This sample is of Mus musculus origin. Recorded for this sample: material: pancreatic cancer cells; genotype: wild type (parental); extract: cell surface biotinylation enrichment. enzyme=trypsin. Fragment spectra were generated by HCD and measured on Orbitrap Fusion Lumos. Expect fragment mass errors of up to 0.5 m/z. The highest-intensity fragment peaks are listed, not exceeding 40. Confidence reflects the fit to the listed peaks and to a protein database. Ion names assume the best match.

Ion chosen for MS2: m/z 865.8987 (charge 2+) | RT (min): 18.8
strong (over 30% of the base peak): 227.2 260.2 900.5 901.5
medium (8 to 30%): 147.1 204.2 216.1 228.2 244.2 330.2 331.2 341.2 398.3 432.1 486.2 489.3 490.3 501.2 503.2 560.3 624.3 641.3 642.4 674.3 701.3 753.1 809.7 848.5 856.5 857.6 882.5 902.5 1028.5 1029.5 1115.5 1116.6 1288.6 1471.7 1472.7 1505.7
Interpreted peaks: 147.1 y1+ +K, 260.2 y2+ +L, 432.1 y4+ +GD, 489.3 y5+ +G, 560.3 y6+ +A, 674.3 y7+ +N, 900.5 y9+ +PE, 1028.5 y10+ +K, 1115.5 y11+ +S, 701.3 y14++ +NGD, 753.1 y15++ +C, 809.7 y16++ +L, 227.2 b2+ +(+42.01)-AL, 330.2 b3+ +C, 501.2 b5+ +NG, 1471.7 b15+, 882.5 y9-H2O+, 1029.5 a10+, 1116.6 y11+ 13C, 1472.7 b15+ 13C
Best match: (+42.01)-ALCNGDSKPENAGGDLK
P(correct): 0.90
Lower-ranked matches: none
PTMs: acetylation on the N-terminus | Monoisotopic mass: 1729.7941 Da | Precursor error: -6.5 ppm | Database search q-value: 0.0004 | Protein: GMP synthase [glutamine-hydrolyzing] (Gmps, Q3THK7) | Protein positions: 2-18 | Order taken from the database: N4-G5, P9-E10, G14-D15